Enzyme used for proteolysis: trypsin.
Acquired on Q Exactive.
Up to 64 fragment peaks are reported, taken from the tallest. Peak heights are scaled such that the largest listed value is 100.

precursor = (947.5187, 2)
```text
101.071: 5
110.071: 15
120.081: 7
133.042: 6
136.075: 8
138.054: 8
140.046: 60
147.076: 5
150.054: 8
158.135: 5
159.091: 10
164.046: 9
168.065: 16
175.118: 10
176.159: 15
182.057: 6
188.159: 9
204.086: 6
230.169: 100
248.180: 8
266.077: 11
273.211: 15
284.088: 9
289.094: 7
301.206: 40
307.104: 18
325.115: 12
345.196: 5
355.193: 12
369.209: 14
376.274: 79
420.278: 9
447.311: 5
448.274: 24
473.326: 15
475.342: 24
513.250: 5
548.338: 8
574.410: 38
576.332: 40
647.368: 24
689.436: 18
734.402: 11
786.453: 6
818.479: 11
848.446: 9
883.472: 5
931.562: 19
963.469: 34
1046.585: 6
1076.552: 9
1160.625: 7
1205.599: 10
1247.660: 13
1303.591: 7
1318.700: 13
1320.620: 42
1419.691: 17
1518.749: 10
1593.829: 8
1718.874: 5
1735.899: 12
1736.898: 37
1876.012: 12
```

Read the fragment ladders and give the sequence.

Charge 2+ and m/z 947.5187 put the neutral mass of the precursor at 1893.023 Da.

y-ion series, C-terminus onward, starting at 19.018 (water plus a proton):
y1 376.274: +357.256 = K(+229.16)
y2 475.342: +99.068 = V
y3 574.410: +99.068 = V
y4 689.436: +115.026 = D
y5 818.479: +129.043 = E
y6 931.562: +113.083 = L/I
y7 1046.585: +115.023 = D
y8 1160.625: +114.040 = N
y9 1247.660: +87.035 = S
y10 1318.700: +71.040 = A
y12 1593.829: +275.129 = maybe F + Q; order not shown
From the final y ion to the whole peptide (MH+): 300.20 = A with the terminal +229.16

Stepping through the b ions from the N-terminus, beginning from a proton (1.007):
b1 301.206: +300.199 = A with the terminal +229.16
b2 448.274: +147.068 = F
b3 576.332: +128.058 = Q
b4 647.368: +71.036 = A
b5 734.402: +87.034 = S
b6 848.446: +114.044 = N
b7 963.469: +115.023 = D
b8 1076.552: +113.083 = L/I
b9 1205.599: +129.047 = E
b10 1320.620: +115.021 = D
b11 1419.691: +99.071 = V
b12 1518.749: +99.058 = V
Gap between the last b ion and the whole peptide (MH+, less water): 357.27 = K(+229.16)

The peptide matched here is (tmt)-AFQASNDLEDVVK(tmt); its mass is calculated as 1893.025 Da. Caveat: nothing in these steps tells L from I.

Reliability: almost certain, 99%
Fragment annotation:
101.07  immonium Q
120.08  immonium F
230.17  tag ion
273.21  a1
301.21  b1
376.27  y1
420.28  a2
448.27  b2
475.34  y2
548.34  a3
574.41  y3
576.33  b3
647.37  b4
689.44  y4
734.40  b5
818.48  y5
848.45  b6
931.56  y6
963.47  b7
1046.59  y7
1076.55  b8
1160.63  y8
1205.60  b9
1247.66  y9
1303.59  b10-17
1318.70  y10
1320.62  b10
1419.69  b11
1518.75  b12
1593.83  y12